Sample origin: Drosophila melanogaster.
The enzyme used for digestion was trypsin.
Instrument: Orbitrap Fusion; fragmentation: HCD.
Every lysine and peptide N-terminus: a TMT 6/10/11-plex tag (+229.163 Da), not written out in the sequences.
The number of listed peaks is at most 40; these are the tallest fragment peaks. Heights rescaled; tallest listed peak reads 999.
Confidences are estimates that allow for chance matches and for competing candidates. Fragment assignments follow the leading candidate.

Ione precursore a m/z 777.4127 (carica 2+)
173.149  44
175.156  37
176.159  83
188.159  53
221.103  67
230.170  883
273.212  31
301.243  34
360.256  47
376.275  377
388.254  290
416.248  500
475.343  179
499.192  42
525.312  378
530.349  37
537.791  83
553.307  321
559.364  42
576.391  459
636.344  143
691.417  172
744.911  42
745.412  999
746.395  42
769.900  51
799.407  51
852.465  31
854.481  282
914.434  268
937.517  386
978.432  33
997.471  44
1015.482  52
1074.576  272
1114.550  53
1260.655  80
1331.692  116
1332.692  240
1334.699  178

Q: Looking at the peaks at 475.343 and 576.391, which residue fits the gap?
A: A difference of 101.048 is observed; it matches threonine (T), residue mass 101.048.

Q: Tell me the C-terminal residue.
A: Residue: lysine (K).

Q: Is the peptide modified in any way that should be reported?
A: Yes, oxidation on M3.

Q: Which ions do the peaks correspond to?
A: 376.275: y_1+ | 475.343: y_2+ | 576.391: y_3+ | 691.417: y_4+ | 854.481: y_5+ | 416.248: b_1+ | 553.307: b_2+ | 978.432: b_5+ | 559.364: y_3-NH3+ | 937.517: y_6-CH4SO+ | 1074.576: y_7-CH4SO+ | 636.344: b_3-CH4SO+ | 799.407: b_4-CH4SO+ | 914.434: b_5-CH4SO+ | 1015.482: b_6-CH4SO+ | 1114.550: b_7-CH4SO+ | 388.254: a_1+ | 525.312: a_2+ | 745.412: precursor-CH4SO++ | 230.170: whole tag

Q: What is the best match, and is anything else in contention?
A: WHM[+15.9949]YDTVK
Estimated probability: 99%

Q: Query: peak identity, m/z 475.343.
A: The signal at m/z 475.343 is annotated y_2+: the last 2 residues (VK), charge 1+.

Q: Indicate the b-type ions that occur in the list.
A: b1, b2 and b5.